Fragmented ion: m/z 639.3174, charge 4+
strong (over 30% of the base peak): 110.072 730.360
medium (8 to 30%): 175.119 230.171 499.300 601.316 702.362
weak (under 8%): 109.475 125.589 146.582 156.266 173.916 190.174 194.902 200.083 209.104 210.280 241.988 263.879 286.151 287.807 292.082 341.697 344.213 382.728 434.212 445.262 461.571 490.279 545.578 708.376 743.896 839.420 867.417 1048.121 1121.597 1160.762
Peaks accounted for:
y1+	175.119
b1+	344.213
b3+	601.316
b4+	730.360
b5+	867.417
b5++	434.212
b15+++	702.362
y2-NH3+	286.151
y4-CH4SO+	499.300
a2+	445.262
a5+	839.420
int(HA)	209.104
imm H	110.072
tag ion	230.171
Match: [TMT6plex]-NEQEHHAGGDSQK[TMT6plex]DIM[Oxidation]QR
How sure: fairly confident, 90%
Lower-ranked matches: none
Modifications: a TMT 6/10/11-plex tag on the N-terminus, a TMT 6/10/11-plex tag on K13 and oxidation on M16; Molecular formula: C98[13C]8H170N32[15N]2O37S; Mass error: +0.4 ppm; Explained intensity: 72%; Bonds covered: 6 of 17; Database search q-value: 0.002; From protein: N-acetylgalactosaminyltransferase 7 (GALNT7, Q86SF2); Taxon: Homo sapiens; Measured neutral mass: 2553.240 Da; Order taken from the database: E2-Q3, H6-I15, M16-Q17

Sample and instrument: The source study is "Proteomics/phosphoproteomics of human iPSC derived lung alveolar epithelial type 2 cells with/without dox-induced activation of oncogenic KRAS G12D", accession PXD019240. Species of origin: Homo sapiens. The proteins underwent trypsin digestion. The spectra were recorded on Q Exactive HF-X. These are deconvoluted peaks, so an ion of higher charge, the precursor included, can appear at its 1+ m/z.